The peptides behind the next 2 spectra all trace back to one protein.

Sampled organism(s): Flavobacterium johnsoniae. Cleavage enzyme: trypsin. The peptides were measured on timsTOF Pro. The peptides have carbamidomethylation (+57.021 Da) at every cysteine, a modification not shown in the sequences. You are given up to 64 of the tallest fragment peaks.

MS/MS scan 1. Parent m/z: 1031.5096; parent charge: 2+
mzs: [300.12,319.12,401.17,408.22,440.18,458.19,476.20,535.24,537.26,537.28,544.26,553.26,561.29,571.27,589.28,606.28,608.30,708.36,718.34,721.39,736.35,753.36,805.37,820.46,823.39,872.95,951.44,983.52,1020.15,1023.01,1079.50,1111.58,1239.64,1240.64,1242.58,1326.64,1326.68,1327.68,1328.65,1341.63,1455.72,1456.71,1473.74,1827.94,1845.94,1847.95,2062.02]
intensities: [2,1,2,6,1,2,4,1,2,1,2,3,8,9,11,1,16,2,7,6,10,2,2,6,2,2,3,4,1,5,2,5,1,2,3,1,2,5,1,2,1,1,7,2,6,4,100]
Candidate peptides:
- SETTGIFSQQYVIAEGGFK (prob. 99%)
Identified fragments:
300.12,b3-H2O
401.17,b4-H2O
408.22,y4
458.19,b5-H2O
476.20,b5
537.26,y5
561.29,a6
571.27,b6-H2O
589.28,b6
608.30,y6
708.36,a7
718.34,b7-H2O
721.39,y7
736.35,b7
805.37,b8-H2O
820.46,y8
823.39,b8
872.95,y16^2
951.44,b9
983.52,y9
1023.01,precursor-NH3^2
1079.50,b10
1111.58,y10
1239.64,y11
1240.64,y11 isotope
1242.58,b11
1326.68,y12
1341.63,b12
1455.72,y13-H2O
1456.71,y13-NH3
1473.74,y13
1827.94,y17-H2O
1845.94,y17
2062.02,precursor

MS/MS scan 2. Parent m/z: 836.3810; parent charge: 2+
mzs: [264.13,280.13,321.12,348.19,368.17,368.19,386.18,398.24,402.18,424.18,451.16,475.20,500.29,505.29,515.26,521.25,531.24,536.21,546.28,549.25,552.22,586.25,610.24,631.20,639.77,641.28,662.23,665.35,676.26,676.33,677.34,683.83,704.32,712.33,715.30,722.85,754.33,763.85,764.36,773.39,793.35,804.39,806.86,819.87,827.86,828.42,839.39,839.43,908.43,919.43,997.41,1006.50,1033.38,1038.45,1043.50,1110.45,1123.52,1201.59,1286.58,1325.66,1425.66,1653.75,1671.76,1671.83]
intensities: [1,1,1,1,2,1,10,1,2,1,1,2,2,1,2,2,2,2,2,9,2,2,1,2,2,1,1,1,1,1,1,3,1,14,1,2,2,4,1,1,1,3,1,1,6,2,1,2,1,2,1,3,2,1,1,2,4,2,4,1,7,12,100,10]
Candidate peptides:
- FTHYGFDQNGMNLK (prob. 99%)
Identified fragments:
368.17,b3-H2O
386.18,b3
402.18,internal THY
505.29,y4
521.25,a4
531.24,b4-H2O
549.25,b4
676.33,y6
712.33,y12^2
754.33,b13-H2O^2
804.39,y7
827.86,precursor-NH3^2
919.43,y8
1110.45,b9
1123.52,y10
1286.58,y11
1671.76,precursor

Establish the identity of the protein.
Aminopeptidase (SAMN05444388_11423, A0A1M5UJM0).

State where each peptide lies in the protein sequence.
FTHYGFDQNGMNLK (137-150), SETTGIFSQQYVIAEGGFK (809-827).

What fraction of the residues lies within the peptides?
33 of 928 residues; coverage 4%.